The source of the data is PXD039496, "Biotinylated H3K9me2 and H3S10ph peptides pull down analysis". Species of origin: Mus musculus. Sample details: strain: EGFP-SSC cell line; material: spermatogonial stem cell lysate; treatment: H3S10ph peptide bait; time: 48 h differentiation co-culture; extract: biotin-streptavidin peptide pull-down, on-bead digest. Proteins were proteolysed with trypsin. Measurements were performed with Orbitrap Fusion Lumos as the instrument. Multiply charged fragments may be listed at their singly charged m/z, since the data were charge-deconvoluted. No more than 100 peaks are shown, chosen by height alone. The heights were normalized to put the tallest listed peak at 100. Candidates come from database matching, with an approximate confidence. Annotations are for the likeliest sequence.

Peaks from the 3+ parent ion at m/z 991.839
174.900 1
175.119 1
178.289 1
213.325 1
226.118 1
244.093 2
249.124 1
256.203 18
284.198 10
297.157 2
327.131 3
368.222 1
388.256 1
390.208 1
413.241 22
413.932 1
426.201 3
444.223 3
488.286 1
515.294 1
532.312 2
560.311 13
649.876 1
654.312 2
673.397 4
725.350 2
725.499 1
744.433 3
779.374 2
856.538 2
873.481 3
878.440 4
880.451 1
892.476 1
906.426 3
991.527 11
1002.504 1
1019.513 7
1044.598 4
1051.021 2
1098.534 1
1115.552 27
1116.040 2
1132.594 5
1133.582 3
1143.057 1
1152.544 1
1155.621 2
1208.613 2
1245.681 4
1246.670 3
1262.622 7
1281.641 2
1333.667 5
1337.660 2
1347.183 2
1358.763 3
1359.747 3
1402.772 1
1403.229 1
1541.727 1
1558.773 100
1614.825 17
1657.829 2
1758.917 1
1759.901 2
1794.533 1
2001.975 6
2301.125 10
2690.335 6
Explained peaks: y1 175.119 | int. PQ 226.118 | int. NE 244.093 | a2 256.203 | b2 284.198 | int. PQA 297.157 | b3 413.241 | int. PQAF 444.223 | y4 488.286 | a4 532.312 | b4 560.311 | b5 673.397 | b6 744.433 | b7 873.481 | y18²⁺ 1051.021 | y9-NH3 1098.534 | y9 1115.552 | y10 1262.622 | y11 1333.667 | y13-NH3 1541.727 | y13 1558.773 | y14 1657.829 | y17 2001.975 | y20 2301.125 | y23 2690.335
Putative peptide: [Carbamidomethyl]-ILEFLAEVNETVPQAFPTHYEEALR
Assignment confidence: 0.75